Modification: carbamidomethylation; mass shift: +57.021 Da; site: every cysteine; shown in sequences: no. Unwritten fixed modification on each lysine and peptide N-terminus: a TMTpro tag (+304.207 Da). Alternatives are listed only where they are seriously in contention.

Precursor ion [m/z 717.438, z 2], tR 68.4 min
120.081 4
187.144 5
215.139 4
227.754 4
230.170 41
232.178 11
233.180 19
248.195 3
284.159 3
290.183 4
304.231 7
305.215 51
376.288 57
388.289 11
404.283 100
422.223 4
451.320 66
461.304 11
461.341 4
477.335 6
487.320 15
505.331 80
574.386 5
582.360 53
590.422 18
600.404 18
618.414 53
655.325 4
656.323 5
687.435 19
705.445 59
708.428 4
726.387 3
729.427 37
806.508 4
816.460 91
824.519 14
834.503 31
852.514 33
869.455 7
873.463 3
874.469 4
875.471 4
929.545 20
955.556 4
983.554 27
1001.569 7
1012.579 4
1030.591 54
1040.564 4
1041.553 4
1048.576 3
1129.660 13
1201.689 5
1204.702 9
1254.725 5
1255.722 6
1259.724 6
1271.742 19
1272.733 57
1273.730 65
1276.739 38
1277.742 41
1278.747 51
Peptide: VTISFMK
Confidence: firm
Chemical formula: C54[13C]14H114N10[15N]4O16S | Theoretical neutral mass: 1432.8609 Da | Explained intensity: 65% | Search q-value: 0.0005 | Protein: Serine/threonine-protein phosphatase 5 (PPP5C, P53041) | Protein positions: 186-192
Fragment ions: 404.28 = b1, 816.46 = y4, 505.33 = b2, 451.32 = y1, 705.45 = b4, 376.29 = a1, 1030.59 = y6, 582.36 = y2, 618.41 = b3, 305.22 = whole tag, 729.43 = y3, 852.51 = b5, 834.50 = b5-H2O, 983.55 = b6, 929.55 = y5, 687.44 = b4-H2O, 590.42 = a3, 600.40 = b3-H2O, 487.32 = b2-H2O, 824.52 = a5, 477.34 = a2, 187.14 = int(TI-CO), 1012.58 = y6-H2O, 120.08 = imm(F), 215.14 = int(TI), 955.56 = a6, 708.43 = parent-H2O^2

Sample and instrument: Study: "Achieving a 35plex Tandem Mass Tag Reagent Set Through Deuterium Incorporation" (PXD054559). The sample originates from Homo sapiens. Sample details: material: cells. Digestion of the proteins employed trypsin. MS/MS fragmentation: HCD.